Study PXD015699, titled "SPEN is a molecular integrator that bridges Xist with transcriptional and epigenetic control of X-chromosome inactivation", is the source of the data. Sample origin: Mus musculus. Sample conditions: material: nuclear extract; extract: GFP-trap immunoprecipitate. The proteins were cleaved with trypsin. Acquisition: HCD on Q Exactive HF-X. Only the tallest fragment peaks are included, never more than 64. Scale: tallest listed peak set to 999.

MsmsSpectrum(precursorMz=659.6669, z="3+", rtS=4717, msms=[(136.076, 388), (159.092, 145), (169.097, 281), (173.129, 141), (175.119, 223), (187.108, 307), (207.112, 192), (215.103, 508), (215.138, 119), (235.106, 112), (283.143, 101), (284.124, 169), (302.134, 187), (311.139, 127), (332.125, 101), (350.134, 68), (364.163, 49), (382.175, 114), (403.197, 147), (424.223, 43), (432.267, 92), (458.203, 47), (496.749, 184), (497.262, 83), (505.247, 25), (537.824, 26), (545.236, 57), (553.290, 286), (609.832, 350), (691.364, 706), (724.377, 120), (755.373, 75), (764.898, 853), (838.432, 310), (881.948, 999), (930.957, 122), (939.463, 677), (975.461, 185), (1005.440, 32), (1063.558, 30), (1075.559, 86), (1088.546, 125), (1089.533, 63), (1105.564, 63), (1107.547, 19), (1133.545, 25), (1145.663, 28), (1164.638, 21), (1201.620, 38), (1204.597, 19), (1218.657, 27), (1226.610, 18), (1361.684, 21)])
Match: VDSFFYILGYNPETRR
Match probability: 99%
Elemental formula: C92H133N23O26
Precursor mass error: -0.2 ppm
Backbone bonds with an ion: 10 of 15
Protein's organism: Mus musculus
Order not fixed by the main ion series: G9-E13, T14-R15
Matched peaks: {"Imm-Y": 136.076, "y1": 175.119, "a2": 187.108, "internal SF-CO": 207.112, "b2": 215.103, "internal SF": 235.106, "internal FY-CO": 283.143, "b3-H2O": 284.124, "b3": 302.134, "internal FY": 311.139, "internal DSF-H2O": 332.125, "internal DSF": 350.134, "internal SFF-H2O": 364.163, "internal SFF": 382.175, "internal FYI": 424.223, "y3": 432.267, "y8²⁺": 496.749, "internal SFFY": 545.236, "y9²⁺": 553.290, "y10²⁺": 609.832, "y11²⁺": 691.364, "y6-NH3": 755.373, "y12²⁺": 764.898, "y13²⁺": 838.432, "y14²⁺": 881.948, "y15²⁺": 939.463, "y8-NH3": 975.461, "y9-NH3": 1088.546, "y9": 1105.564, "y10": 1218.657}